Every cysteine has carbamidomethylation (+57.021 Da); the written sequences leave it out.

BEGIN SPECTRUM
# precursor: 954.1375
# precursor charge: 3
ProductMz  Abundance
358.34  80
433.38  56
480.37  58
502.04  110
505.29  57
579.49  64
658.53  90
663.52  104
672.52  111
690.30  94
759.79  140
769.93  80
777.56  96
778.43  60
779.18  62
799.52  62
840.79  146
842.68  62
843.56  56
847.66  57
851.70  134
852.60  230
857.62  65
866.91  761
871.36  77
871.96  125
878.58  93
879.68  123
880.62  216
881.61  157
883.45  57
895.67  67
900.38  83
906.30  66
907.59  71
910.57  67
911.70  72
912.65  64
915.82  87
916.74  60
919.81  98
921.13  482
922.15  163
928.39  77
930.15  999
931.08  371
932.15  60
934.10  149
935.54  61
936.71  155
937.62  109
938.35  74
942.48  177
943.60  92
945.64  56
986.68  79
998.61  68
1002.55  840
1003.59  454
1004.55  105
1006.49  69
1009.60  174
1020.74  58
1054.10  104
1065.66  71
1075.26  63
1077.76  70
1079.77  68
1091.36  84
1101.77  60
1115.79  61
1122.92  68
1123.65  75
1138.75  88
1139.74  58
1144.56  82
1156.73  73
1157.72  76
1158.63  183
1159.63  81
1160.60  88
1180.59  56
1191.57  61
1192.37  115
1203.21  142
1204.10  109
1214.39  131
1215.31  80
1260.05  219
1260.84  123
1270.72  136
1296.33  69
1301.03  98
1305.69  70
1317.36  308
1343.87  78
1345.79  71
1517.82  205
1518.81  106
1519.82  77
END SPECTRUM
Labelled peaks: 672.52 = b10²⁺ or y6-H2O, 690.30 = y6, 759.79 = y14²⁺, 777.56 = y7, 840.79 = y21³⁺, 852.60 = y15²⁺, 880.62 = b14²⁺, 921.13 = y16²⁺, 930.15 = b15²⁺, 1002.55 = y9, 1003.59 = y9 M+1, 1157.72 = b9, 1158.63 = y11, 1159.63 = y11 M+1, 1191.57 = y20²⁺, 1260.05 = y21²⁺, 1301.03 = b22²⁺, 1305.69 = y12, 1517.82 = y14, 1518.81 = y14 M+1
Best candidate: EVIHYNYTHWPDFGVPQSPSVFLK
ID confidence: near certain, 99%
Molecular formula: C137H190N32O36 | Precursor error: -4.0 ppm | Explained intensity: 38% | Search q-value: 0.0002 | Measured neutral mass: 2859.391 Da | Order taken from the database: E1-I3, Y5-T8, P11-D12, P16-Q17, P19-F22, L23-K24

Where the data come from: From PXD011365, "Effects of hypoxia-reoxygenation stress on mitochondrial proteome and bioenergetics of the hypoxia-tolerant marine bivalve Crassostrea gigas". The sample was sourced from Magallana gigas. Recorded for this sample: material: gill mitochondria; extract: phosphoprotein-enriched mitochondrial proteins. Proteolysis was carried out with trypsin. Fragment masses are of low resolution, good to about 0.5 m/z.